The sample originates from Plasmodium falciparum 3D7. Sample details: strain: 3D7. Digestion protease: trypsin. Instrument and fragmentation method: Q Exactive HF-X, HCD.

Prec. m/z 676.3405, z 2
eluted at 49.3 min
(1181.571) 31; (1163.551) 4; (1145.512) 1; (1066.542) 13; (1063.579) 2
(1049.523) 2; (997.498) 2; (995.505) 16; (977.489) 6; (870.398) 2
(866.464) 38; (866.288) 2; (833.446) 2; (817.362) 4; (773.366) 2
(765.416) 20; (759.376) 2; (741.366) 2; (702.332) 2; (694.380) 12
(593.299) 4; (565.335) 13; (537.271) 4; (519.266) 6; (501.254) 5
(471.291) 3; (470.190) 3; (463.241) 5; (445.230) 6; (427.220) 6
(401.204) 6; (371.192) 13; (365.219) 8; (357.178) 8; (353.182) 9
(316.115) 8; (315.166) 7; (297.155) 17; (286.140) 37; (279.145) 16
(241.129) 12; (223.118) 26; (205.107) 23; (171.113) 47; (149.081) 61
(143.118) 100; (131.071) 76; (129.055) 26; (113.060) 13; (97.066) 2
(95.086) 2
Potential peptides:
#1 AVDAETAEK(lac)AFK: likely
Precursor neutral mass: 1350.666 Da
Peak annotations: y3 (365.219), y4 (565.335), y5 (694.380), y6 (765.416), y7 (866.464), y8 (995.505), y9 (1066.542), y10 (1181.571), b2 (171.113), b3 (286.140), b4 (357.178), y8-H2O (977.489), y9-NH3 (1049.523), y10-H2O (1163.551), a2 (143.118), internal-DAE (316.115), internal-AEK(lac) (401.204)